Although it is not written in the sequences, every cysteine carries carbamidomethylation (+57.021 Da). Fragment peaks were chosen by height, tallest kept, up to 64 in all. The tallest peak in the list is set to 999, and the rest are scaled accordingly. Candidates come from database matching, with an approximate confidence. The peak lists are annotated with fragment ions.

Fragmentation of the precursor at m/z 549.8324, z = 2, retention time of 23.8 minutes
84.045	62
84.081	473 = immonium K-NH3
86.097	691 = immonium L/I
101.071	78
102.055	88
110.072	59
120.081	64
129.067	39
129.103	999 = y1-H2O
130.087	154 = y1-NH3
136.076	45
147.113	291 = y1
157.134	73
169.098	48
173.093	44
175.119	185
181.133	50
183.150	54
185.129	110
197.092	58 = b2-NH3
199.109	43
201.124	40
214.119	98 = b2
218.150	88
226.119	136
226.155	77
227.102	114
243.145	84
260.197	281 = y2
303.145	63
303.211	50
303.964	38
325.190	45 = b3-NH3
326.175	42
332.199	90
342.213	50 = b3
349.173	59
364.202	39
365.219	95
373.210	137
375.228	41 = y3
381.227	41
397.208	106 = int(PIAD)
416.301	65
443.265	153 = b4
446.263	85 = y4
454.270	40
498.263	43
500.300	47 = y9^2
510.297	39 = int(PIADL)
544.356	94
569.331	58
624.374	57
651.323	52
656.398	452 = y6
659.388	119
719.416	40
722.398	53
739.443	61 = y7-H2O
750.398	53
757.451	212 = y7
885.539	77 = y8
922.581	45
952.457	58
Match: VNKTPIADLK [99%]
Modified residues: none; Formula: C49H87N13O15; Calculated monoisotopic mass: 1097.6445 Da; Explained intensity: 59%; Bond coverage: 8 of 9; Measured neutral mass: 1097.650 Da; Residues whose order the peaks leave open: P5-I6

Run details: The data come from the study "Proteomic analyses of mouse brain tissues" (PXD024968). The sample material stems from Mus musculus. Proteins were cut into peptides with trypsin. Tandem mass spectra were obtained on Q Exactive HF by means of HCD fragmentation.